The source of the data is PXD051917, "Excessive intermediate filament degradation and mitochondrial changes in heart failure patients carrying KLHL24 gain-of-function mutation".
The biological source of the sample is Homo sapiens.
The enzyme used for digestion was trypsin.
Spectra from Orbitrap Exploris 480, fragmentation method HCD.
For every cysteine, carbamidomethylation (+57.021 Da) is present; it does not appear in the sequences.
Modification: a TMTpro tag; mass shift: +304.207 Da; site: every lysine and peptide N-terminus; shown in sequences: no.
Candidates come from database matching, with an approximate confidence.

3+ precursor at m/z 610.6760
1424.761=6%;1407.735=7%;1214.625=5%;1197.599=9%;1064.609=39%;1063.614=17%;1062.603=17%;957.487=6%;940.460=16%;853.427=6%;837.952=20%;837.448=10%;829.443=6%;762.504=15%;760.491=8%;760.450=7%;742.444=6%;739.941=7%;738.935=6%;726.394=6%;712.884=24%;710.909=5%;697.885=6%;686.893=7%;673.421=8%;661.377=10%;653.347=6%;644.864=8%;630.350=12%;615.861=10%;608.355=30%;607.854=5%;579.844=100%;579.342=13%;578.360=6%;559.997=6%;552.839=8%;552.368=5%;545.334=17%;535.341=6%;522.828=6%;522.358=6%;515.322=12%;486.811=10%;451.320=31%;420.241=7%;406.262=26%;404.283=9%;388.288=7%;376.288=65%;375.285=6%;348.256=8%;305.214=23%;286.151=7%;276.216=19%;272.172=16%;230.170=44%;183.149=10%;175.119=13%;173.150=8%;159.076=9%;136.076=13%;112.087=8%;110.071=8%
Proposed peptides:
#1 TPLGSISAENQRPR: 99%
Elemental formula: C71[13C]7H133N23[15N]2O25
Mass error: -1.0 ppm
Intensity explained: 22%
Backbone bonds with an ion: 7 of 13
From protein: Protein TANC1 (TANC1, Q9C0D5)
Position in protein: 478-491
Residues the ladder does not order: P2-L3, S7-R12
Peak identities:
imm. R-17	112.087
y1	175.119
y2	272.172
tag ion	305.214
b1	406.262
y5-17	653.347
b4	673.421
y13^2+	712.884
b5-18	742.444
b5	760.450
y7-17	853.427
y8-17	940.460
y8	957.487
y11-17	1197.599
y11	1214.625
y13-17	1407.735
y13	1424.761